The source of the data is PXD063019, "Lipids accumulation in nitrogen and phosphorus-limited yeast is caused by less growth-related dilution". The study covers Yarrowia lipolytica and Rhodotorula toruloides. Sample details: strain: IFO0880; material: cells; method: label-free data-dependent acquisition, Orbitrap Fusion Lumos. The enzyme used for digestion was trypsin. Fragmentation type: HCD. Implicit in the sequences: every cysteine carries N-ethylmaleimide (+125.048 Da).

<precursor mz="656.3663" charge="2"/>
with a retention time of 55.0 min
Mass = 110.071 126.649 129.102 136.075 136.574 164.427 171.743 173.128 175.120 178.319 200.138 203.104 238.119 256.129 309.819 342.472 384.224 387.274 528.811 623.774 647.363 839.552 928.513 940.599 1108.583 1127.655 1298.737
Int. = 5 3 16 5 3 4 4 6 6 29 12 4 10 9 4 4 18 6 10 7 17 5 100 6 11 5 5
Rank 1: PSAKPTVEDLVR - 90%
PTMs: none
Calculated mass: 1310.7194 Da
Share of listed intensity explained: 61%
Backbone bonds with an ion: 5 of 11
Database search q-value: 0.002
Measured neutral mass: 1310.718 Da
Order not fixed by the main ion series: P1-S2, P5-D9, L10-V11
Peak labels:
- y1+, 175.120
- internal AK, 200.138
- b3-H2O+, 238.119
- b3+, 256.129
- b4+, 384.224
- y3+, 387.274
- y9++, 528.811
- precursor-H2O++, 647.363
- y8+, 928.513
- y10+, 1127.655